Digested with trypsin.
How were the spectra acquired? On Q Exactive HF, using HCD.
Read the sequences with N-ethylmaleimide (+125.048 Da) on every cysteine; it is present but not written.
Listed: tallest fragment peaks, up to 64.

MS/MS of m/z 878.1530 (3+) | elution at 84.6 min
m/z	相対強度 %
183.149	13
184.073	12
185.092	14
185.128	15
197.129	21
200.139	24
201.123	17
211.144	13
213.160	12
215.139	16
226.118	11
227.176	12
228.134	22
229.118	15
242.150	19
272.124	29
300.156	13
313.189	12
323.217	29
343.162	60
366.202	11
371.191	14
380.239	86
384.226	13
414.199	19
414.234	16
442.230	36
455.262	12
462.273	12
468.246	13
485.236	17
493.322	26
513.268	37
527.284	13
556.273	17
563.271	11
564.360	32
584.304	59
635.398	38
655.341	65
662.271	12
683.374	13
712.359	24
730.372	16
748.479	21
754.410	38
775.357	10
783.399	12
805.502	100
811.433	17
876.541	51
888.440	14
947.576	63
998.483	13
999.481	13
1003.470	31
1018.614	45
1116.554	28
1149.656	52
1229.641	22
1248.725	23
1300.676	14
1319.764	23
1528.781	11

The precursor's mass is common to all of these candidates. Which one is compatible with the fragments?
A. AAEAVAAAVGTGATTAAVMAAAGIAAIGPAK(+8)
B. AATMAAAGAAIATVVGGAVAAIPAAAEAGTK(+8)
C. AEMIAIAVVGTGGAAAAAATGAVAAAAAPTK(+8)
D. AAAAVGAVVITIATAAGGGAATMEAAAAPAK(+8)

A
Compare the matched b and y ions: 21 for A, 5 for B, 0 for C and 4 for D.

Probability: 0.90
Peak labels: {"y3": 323.217, "y4": 380.239, "y5": 493.322, "y6": 564.360, "y7": 635.398, "y8": 748.479, "y9": 805.502, "y10": 876.541, "y11": 947.576, "y12": 1018.614, "y13": 1149.656, "y14": 1248.725, "y15": 1319.764, "b3": 272.124, "b4": 343.162, "b5": 442.230, "b6": 513.268, "b7": 584.304, "b8": 655.341, "b9": 754.410, "b10": 811.433, "a5": 414.234, "internal-IA": 185.128, "internal-GPA": 226.118, "internal-AVG": 228.134, "internal-AVA": 242.150, "internal-EAV": 300.156, "internal-AVAA": 313.189, "internal-AEAV": 371.191}